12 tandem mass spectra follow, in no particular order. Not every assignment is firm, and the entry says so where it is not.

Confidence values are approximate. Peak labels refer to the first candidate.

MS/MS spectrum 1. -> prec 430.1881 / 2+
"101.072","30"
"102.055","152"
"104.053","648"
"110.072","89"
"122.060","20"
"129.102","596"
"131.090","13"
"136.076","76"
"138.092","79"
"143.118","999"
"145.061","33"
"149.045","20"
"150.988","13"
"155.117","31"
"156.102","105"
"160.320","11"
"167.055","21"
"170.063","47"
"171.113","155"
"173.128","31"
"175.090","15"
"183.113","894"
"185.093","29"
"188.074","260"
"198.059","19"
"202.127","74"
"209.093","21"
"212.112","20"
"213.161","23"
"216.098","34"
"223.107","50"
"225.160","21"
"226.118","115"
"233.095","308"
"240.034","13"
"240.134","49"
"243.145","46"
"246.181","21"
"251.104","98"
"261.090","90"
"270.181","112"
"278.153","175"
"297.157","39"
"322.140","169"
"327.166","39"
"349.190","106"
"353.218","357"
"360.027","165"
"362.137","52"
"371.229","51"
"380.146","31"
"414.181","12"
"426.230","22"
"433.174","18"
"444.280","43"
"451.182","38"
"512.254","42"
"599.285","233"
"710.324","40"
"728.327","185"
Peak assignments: 278.153 = y2 +MK, 349.190 = y3 +A, 512.254 = y4 +Y, 599.285 = y5 +S, 728.327 = y6 +E, 261.090 = b2 +ME, 129.102 = y1-H2O, 710.324 = y6-H2O, 233.095 = a2, 322.140 = int SYA, 362.137 = int ESY-H2O, 380.146 = int ESY, 451.182 = int ESYA, 102.055 = immonium E, 104.053 = immonium M, 136.076 = immonium Y
Best candidate: MESYAMK, 85%
Share of listed intensity explained: 40%; Residues whose order the peaks leave open: M6-K7

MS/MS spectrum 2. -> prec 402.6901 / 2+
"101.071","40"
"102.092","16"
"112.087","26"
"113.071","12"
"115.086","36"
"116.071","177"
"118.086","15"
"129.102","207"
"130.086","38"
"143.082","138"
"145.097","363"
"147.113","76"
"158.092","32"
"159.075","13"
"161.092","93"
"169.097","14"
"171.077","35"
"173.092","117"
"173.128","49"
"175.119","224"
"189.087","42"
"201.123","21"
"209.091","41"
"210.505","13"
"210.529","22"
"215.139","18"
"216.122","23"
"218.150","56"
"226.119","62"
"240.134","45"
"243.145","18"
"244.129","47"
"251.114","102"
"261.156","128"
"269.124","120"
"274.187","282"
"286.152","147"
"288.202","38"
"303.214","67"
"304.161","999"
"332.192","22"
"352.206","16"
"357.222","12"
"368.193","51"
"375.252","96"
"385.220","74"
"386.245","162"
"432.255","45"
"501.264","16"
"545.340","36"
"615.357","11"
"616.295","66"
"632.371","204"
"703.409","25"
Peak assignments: 147.113 = y1 +K, 218.150 = y2 +A, 501.264 = y5 +DPA, 616.295 = y6 +D, 189.087 = b2 +ST, 129.102 = y1-H2O, 130.086 = y1-NH3, 201.123 = y2-NH3, 171.077 = b2-H2O, 161.092 = a2
Best candidate: STDDPAAK, 85%
Share of listed intensity explained: 13%; Residues whose order the peaks leave open: S1-T2, D4-A6

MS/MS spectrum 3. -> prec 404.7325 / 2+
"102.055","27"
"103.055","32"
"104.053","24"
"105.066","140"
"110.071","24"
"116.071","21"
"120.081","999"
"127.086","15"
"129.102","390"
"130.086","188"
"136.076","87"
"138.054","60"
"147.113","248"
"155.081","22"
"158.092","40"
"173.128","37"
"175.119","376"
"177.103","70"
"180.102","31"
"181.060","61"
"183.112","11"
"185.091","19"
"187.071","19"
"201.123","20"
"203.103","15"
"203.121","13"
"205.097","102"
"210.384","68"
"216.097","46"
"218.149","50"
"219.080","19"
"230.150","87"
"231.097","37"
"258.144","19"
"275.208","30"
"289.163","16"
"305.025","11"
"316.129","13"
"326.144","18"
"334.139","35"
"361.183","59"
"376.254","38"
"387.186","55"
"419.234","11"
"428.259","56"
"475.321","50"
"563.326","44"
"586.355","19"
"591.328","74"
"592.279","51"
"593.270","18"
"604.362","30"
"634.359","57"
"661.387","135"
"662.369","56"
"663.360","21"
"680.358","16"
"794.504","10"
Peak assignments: 147.113 = y1 +K, 275.208 = y2 +K, 376.254 = y3 +T, 475.321 = y4 +V, 604.362 = y5 +E, 661.387 = y6 +G, 205.097 = b2 +FG, 334.139 = b3 +E, 129.102 = y1-H2O, 130.086 = y1-NH3, 586.355 = y5-H2O, 316.129 = b3-H2O, 177.103 = a2, 173.128 = int VT-CO, 183.112 = int VT-H2O, 187.071 = int GE, 201.123 = int VT, 230.150 = int TK, 387.186 = int GEVT, 102.055 = immonium E, 120.081 = immonium F
Best candidate: FGEVTKK, 95%
Share of listed intensity explained: 60%; Residues whose order the peaks leave open: none

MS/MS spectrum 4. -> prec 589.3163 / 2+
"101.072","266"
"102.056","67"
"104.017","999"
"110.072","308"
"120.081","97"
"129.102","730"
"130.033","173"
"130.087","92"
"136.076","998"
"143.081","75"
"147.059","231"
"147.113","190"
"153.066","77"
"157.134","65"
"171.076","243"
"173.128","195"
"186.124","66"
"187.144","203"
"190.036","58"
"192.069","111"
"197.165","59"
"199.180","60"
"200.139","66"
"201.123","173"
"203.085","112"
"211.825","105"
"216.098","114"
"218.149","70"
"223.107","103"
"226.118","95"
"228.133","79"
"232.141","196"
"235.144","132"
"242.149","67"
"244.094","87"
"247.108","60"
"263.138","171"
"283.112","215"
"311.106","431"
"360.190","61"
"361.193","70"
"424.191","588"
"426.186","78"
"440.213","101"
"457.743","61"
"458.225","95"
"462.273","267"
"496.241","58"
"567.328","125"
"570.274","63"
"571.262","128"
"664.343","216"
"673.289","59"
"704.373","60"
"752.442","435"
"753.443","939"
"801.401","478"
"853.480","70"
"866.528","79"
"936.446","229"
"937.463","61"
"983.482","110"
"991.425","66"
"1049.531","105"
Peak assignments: 147.113 = y1 +K, 218.149 = y2 +A, 462.273 = y4 +PF, 936.446 = y8, 1049.531 = y9 +I, 129.102 = y1-H2O, 130.087 = y1-NH3, 200.139 = y2-H2O, 201.123 = y2-NH3, 102.056 = immonium E, 120.081 = immonium F
Best candidate: KIDMEVPFAK, 85%
Share of listed intensity explained: 17%; Residues whose order the peaks leave open: D3-V6, P7-F8

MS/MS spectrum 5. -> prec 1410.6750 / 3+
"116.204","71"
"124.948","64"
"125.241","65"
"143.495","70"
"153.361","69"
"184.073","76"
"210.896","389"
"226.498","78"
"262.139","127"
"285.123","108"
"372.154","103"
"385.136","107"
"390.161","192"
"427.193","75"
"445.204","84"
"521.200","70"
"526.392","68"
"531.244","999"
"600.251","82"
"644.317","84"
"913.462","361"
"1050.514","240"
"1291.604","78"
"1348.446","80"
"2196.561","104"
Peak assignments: 262.139 = y2 +DK, 531.244 = y5 +PGD, 644.317 = y6 +I, 913.462 = y9 +PTA, 1050.514 = y10 +H, 390.161 = b4, 521.200 = b5 +M, 285.123 = b3-H2O, 372.154 = b4-H2O, 385.136 = int PGDD
Best candidate: STNSMINTGSAASIVYQQGAYYANGEFIQIHPTAIPGDDK, 60%

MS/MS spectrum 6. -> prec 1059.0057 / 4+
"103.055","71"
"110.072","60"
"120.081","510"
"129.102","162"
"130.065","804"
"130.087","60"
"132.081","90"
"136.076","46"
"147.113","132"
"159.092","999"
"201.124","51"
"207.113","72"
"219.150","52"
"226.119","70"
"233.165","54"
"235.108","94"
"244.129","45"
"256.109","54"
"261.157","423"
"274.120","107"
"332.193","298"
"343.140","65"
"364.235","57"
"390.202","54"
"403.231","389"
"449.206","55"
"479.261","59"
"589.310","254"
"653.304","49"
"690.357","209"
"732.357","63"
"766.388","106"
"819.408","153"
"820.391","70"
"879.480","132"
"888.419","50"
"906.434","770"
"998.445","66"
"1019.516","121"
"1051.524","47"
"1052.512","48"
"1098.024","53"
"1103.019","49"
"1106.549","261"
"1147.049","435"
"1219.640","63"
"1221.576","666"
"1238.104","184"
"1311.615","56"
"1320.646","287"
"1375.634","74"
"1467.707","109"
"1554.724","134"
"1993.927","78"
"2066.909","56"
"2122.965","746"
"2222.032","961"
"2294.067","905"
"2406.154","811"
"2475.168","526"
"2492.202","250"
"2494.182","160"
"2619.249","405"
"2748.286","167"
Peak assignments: 147.113 = y1 +K, 261.157 = y2 +N, 332.193 = y3 +A, 403.231 = y4 +A, 589.310 = y5 +W, 690.357 = y6 +T, 819.408 = y7 +E, 906.434 = y8 +S, 1019.516 = y9 +I, 1106.549 = y10 +S, 1221.576 = y11 +D, 1320.646 = y12 +V, 1467.707 = y13 +F, 364.235 = b3 +LIH, 479.261 = b4 +D, 653.304 = b5 +C[+71.0371], 766.388 = b6 +L, 879.480 = b7 +L, 1051.524 = b9 +GD, 1993.927 = b17, 2122.965 = b18 +E, 2222.032 = b19 +V, 1147.049 = b20++ +A, 2406.154 = b21 +L, 129.102 = y1-H2O, 130.087 = y1-NH3, 244.129 = y2-NH3, 888.419 = y8-H2O, 2475.168 = b22-H2O, 1238.104 = b22-H2O++, 2748.286 = b24-H2O, 201.124 = int LS, 207.113 = int SF-CO, 235.108 = int SF, 256.109 = int SW-H2O, 274.120 = int SW, 449.206 = int SFVD, 110.072 = immonium H, 120.081 = immonium F, 159.092 = immonium W
Best candidate: LIHDC[+71.0371]LLGDATNFAHWDEVALSWSFVDSISETWAANK, 90%

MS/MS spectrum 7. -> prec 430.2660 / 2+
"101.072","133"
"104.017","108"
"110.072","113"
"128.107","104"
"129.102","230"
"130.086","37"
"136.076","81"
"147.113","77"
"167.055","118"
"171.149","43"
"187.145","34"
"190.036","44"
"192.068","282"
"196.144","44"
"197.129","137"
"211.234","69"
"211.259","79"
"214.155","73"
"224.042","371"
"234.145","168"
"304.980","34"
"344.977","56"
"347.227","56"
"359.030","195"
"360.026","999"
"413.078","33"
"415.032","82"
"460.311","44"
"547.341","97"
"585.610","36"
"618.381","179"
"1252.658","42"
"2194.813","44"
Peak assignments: 147.113 = y1 +K, 234.145 = y2 +S, 347.227 = y3 +L, 460.311 = y4 +L, 547.341 = y5 +S, 618.381 = y6 +A, 129.102 = y1-H2O, 130.086 = y1-NH3, 101.072 = a1, 214.155 = a2
Best candidate: QLASLLSK, 98%
Share of listed intensity explained: 26%; Residues whose order the peaks leave open: Q1-L2

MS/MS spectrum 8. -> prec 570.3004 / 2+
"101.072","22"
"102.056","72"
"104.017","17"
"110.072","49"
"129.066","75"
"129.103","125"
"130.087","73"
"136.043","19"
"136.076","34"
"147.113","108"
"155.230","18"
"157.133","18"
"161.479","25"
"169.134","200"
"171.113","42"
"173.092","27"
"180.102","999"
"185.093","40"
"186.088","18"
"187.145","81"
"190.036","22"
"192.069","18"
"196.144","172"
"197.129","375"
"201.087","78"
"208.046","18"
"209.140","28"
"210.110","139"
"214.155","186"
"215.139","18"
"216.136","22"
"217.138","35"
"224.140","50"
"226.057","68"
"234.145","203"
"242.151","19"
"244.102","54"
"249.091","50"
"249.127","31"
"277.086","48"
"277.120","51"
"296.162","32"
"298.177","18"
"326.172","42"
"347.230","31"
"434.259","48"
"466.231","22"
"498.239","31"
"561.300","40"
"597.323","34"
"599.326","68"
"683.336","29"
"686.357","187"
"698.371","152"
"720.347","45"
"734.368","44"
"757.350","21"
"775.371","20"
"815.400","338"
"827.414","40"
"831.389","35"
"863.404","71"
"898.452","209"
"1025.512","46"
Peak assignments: 147.113 = y1 +K, 234.145 = y2 +S, 347.230 = y3 +I, 434.259 = y4 +S, 597.323 = y5 +Y, 698.371 = y6 +T, 827.414 = y7 +E, 898.452 = y8 +A, 242.151 = b2 +QI, 129.103 = y1-H2O, 130.087 = y1-NH3, 216.136 = y2-H2O, 224.140 = b2-H2O, 296.162 = b3-NH3, 101.072 = a1, 214.155 = a2, 561.300 = parent-H2O++, 102.056 = immonium E, 136.076 = immonium Y
Best candidate: QIAETYSISK, 99%
Share of listed intensity explained: 28%; Residues whose order the peaks leave open: Q1-I2

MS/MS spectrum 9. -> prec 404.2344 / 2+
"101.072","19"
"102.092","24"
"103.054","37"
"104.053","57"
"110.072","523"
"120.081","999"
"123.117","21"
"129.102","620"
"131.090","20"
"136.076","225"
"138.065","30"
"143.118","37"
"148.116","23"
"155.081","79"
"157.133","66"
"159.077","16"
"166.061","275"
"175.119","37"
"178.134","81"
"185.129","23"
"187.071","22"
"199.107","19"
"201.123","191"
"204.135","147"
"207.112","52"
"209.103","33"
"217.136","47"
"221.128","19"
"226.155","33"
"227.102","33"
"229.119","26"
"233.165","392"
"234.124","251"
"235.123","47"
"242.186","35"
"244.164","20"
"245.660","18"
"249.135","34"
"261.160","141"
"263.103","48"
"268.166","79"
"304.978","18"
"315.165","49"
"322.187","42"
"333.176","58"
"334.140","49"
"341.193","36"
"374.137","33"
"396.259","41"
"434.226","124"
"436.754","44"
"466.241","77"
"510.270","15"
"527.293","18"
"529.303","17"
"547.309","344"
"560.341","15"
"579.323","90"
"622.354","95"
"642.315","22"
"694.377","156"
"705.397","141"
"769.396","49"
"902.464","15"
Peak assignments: 204.135 = y2 +GK, 333.176 = y3 +E, 434.226 = y4 +T, 547.309 = y5 +I, 694.377 = y6 +F, 261.160 = b2 +LF, 129.102 = y1-H2O, 315.165 = y3-H2O, 209.103 = y4-NH3++, 529.303 = y5-H2O, 233.165 = a2, 120.081 = immonium F
Best candidate: LFITEGK, 90%
Share of listed intensity explained: 48%; Residues whose order the peaks leave open: G6-K7

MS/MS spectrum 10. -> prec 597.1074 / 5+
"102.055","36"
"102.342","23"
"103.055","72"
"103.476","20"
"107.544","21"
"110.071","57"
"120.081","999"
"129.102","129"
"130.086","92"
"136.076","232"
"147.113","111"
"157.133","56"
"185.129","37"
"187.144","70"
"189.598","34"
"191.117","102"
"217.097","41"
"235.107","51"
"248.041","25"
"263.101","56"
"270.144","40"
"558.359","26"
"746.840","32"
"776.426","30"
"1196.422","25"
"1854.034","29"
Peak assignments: no ion series assigned
Best candidate: none found

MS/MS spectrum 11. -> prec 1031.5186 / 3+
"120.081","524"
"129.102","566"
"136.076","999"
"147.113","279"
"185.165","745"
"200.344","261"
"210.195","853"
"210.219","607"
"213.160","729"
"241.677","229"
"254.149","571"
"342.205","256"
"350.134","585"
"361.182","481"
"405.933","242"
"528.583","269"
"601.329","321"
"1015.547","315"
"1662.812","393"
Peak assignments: no ion series assigned
Best candidate: not identified

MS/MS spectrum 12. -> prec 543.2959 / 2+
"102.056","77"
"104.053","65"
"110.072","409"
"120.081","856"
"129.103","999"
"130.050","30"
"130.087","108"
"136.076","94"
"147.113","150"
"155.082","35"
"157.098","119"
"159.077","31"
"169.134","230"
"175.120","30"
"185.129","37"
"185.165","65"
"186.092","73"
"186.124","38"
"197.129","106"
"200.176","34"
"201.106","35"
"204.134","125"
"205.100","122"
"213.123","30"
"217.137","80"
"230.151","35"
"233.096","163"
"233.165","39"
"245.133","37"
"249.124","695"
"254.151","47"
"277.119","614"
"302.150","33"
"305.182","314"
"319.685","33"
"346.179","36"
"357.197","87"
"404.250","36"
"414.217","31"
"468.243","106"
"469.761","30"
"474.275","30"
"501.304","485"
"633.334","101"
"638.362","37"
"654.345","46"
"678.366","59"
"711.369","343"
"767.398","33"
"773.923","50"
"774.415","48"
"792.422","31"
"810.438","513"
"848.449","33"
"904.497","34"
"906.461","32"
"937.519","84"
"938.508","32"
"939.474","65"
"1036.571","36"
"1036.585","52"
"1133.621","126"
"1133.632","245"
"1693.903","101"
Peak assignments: no ion series assigned
Best candidate: not identified

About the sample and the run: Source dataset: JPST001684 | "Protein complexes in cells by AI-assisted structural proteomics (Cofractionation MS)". The biological material was derived from Bacillus subtilis subsp. subtilis str. 168. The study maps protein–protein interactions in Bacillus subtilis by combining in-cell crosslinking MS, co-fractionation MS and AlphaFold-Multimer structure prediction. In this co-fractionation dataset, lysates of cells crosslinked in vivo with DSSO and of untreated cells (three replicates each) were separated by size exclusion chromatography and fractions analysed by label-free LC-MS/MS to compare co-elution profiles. Enzyme used for proteolysis: trypsin. For these measurements the instrument was Q Exactive.